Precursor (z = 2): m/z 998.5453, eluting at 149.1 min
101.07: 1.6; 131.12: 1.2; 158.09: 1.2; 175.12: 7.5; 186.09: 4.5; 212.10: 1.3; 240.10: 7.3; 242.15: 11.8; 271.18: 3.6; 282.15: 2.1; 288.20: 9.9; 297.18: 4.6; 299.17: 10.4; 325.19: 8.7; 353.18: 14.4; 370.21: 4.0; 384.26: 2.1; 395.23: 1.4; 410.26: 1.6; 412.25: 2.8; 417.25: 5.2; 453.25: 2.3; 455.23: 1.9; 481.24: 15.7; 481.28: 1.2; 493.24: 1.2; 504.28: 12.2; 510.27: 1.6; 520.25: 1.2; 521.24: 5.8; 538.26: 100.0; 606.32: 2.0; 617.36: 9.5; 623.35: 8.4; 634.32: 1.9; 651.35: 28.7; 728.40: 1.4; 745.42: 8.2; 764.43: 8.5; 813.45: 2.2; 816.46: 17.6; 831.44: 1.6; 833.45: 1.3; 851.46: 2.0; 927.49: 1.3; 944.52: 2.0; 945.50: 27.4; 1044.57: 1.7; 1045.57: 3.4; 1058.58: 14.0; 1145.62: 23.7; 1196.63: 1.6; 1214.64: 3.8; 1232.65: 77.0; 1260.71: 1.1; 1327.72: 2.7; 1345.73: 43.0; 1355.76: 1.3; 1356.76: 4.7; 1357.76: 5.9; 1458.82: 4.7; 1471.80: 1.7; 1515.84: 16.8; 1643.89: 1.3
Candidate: [Gln->pyro-Glu]-QQIQGLISSIEAQLSELR
Certainty: confident, 99%
Modifications: cyclisation to pyroglutamate on the N-terminus
Calculated mass: 1995.0637 Da
Precursor mass error: +6.2 ppm
Matched intensity: 92%
Bond coverage: 16 of 17
Protein match: Keratin, type I cytoskeletal 13 (KRT13, P13646)
Species: Homo sapiens
Ion assignments: imm(Q) = 101.07 | y1-NH3 = 158.09 | y1 = 175.12 | internal QG = 186.09 | a2 = 212.10 | b2 = 240.10 | internal QI = 242.15 | y2-NH3 = 271.18 | y2 = 288.20 | internal IQG = 299.17 | a3 = 325.19 | b3 = 353.18 | internal QIQ = 370.21 | internal IQGL = 412.25 | y3 = 417.25 | a4 = 453.25 | b4 = 481.24 | y4 = 504.28 | a5 = 510.27 | b5-H2O = 520.25 | b5-NH3 = 521.24 | b5 = 538.26 | y5 = 617.36 | a6 = 623.35 | b6-NH3 = 634.32 | b6 = 651.35 | y6-NH3 = 728.40 | y6 = 745.42 | b7 = 764.43 | y15-H2O++ = 813.45 | y7 = 816.46 | b8-H2O = 833.45 | b8 = 851.46 | y8-H2O = 927.49 | y8 = 945.50 | y9 = 1058.58 | y10 = 1145.62 | y11-H2O = 1214.64 | y11 = 1232.65 | y12-H2O = 1327.72 | y12 = 1345.73 | y13 = 1458.82 | y14 = 1515.84 | y15 = 1643.89

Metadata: This sample is of Homo sapiens origin. Experimental condition: material: stimulated saliva; extract: LysC and trypsin digest; method: nano-LC C18 reversed phase, Q Exactive HF, top12 DDA HCD. Fragmentation by HCD.